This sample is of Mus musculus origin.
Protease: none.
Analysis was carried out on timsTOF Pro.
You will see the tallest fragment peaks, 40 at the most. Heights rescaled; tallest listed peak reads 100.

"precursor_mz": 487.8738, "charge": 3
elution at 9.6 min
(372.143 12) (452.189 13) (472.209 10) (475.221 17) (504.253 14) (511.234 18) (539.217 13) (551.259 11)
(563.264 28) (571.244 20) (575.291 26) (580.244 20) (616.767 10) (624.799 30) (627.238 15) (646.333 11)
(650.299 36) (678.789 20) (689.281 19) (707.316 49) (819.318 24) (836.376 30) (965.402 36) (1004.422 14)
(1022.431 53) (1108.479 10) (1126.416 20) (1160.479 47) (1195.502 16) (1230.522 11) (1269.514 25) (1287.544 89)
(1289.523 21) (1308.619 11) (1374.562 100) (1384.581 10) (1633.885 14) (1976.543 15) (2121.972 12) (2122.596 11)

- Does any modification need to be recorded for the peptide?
  No, none.

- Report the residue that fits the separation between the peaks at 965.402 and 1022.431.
  Between the peaks lies a gap of 57.029, matching glycine (G), for which the residue mass is 57.021.

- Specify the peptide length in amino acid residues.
  A total of 14 residues.

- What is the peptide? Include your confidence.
  SSGAHGEEGSARMW
Match probability: 0.99

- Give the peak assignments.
  - y13, 1374.56
- y12, 1287.54
- y9, 1022.43
- y6, 707.32
- y5, 650.30
- y8, 965.40
- y7, 836.38
- y4, 563.26
- y12-18, 1269.51
- y10-18(2+), 571.24
- y10(2+), 580.24
- y13-18(2+), 678.79
- y3-17, 475.22
- y9-18, 1004.42
- y11, 1230.52
- b12-18, 1108.48

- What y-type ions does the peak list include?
  y4, y5, y6, y7, y8, y9, y10, y11, y12 and y13.

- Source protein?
  Cytochrome c oxidase subunit 6A1, mitochondrial (Cox6a1, P43024), residues 27 to 40.